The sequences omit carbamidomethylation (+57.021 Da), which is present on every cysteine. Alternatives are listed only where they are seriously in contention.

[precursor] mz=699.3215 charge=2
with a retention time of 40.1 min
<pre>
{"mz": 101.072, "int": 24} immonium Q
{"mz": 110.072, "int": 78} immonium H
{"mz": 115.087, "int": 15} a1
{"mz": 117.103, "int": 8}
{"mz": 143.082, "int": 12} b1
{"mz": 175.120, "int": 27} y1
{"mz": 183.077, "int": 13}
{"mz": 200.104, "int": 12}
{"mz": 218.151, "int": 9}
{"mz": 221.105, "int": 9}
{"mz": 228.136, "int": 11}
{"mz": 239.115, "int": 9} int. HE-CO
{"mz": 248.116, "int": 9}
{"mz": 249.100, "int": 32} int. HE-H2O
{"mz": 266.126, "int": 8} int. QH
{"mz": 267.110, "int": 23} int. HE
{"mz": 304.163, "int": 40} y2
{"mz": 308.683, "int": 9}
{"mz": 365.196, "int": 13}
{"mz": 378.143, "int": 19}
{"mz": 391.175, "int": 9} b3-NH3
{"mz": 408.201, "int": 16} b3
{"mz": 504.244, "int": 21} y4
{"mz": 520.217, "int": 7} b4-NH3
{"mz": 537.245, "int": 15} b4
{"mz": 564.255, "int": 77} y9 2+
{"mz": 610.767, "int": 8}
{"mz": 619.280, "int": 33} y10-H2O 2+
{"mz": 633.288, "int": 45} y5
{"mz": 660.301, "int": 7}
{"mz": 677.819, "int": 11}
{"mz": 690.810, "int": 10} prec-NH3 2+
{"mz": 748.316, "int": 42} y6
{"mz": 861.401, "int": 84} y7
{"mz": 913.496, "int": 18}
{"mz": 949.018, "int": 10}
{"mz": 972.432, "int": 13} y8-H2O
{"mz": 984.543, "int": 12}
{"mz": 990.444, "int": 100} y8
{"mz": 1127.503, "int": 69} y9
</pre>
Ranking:
1. (carb)-VQHELDEAEER (99%)
Mods: carbamylation on the N-terminus | Formula: C56H88N18O24 | Monoisotopic mass: 1396.6219 Da | Explained intensity: 82% | Order not fixed by the main ion series: A8-E9

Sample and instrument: organism=Homo sapiens. Recorded for this sample: clinical group: histologically normal; time: adult; material: heart; extract: basic reversed-phase peptide fractionation; method: basic reversed-phase fractionation, LTQ Orbitrap Velos; fraction: 22. Protease for the digest: trypsin. Fragmentation = HCD.